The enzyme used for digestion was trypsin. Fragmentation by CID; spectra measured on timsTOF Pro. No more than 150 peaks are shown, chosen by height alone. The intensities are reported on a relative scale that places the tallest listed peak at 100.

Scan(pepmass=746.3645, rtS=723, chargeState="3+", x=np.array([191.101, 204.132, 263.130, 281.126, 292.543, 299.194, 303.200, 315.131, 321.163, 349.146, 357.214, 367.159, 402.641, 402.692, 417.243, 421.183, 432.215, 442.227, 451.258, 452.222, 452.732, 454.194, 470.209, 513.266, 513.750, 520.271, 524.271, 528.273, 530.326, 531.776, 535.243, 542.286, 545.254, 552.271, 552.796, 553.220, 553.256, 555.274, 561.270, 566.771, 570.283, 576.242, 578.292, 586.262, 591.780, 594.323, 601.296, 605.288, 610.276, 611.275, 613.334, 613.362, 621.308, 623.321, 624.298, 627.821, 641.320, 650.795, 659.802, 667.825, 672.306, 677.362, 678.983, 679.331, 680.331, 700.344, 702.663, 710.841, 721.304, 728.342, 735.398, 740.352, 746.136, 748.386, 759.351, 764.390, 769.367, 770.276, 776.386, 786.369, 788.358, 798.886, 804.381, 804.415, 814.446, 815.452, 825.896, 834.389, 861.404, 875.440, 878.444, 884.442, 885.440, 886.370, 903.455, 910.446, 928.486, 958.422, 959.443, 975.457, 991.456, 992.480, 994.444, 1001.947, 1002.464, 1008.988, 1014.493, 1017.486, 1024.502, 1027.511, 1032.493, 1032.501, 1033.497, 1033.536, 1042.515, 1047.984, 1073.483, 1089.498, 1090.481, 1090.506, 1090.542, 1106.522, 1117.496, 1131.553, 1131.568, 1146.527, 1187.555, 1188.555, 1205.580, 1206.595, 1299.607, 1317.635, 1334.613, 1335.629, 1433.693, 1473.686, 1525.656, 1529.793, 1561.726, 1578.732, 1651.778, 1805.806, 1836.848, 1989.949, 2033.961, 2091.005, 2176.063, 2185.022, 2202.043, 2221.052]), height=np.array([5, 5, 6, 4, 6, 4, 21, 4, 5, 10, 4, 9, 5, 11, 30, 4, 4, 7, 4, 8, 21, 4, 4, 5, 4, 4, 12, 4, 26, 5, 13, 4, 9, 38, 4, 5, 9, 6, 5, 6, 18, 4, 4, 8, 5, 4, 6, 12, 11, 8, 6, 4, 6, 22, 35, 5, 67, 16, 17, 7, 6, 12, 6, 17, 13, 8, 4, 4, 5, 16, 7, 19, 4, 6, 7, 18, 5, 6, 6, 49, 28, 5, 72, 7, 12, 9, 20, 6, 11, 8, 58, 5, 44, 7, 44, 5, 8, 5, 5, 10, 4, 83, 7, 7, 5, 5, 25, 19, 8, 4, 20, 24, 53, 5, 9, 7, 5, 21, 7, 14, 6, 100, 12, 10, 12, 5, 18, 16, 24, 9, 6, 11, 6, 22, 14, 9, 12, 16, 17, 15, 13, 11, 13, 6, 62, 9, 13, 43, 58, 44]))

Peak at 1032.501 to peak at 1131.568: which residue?
Gap of 99.067 observed, consistent with residue mass 99.068 for valine (V).

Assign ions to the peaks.
y2 (204.132) | y3 (303.200) | y4 (417.243) | y5 (530.326) | y6 (677.362) | y7 (764.390) | y8 (878.444) | y9 (992.480) | y10 (1106.522) | y11 (1205.580) | y12 (1334.613) | y12^2 (667.825) | y13 (1433.693) | y14^2 (798.886) | y15^2 (834.389) | b6 (570.283) | b7 (641.320) | b8 (804.381) | b9 (903.455) | b10 (1032.501) | b11 (1131.568) | b14 (1473.686) | b19 (2033.961) | b20 (2091.005) | y6-CH4SO (613.362) | y8-NH3 (861.404) | y9-CH4SO (928.486) | y9-NH3 (975.457) | y10-NH3 (1089.498) | y10-NH3^2 (545.254) | y11-H2O (1187.555) | y14-H2O (1578.732) | y15-NH3^2 (825.896) | y16-NH3^2 (875.440) | y17-NH3 (1836.848) | y19-H2O^2 (1017.486) | b4-NH3 (367.159) | b5-NH3 (454.194) | b6-H2O (552.271) | b6-NH3 (553.256) | b7-H2O (623.321) | b7-NH3 (624.298) | b8-H2O (786.369) | b9-H2O (885.440) | b10-H2O (1014.493) | a6 (542.286) | a8 (776.386) | precursor-H2O^3 (740.352) | internal VEVN (442.227) | y10-NH3 isotope (1090.506) | y11-H2O isotope (1188.555)

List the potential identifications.
1. QGPTSVAYVEVNNNSM(ox)LNVGK - 99%

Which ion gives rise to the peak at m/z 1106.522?
m/z 1106.522 = y10; the last 10 residues (NNNSMLNVGK), charge 1+.

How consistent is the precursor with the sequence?
The error is -3.5 ppm relative to the theoretical m/z of 746.3671.

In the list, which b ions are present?
b6, b7, b8, b9, b10, b11, b14, b19 and b20.

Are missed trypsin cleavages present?
Missed sites: 0.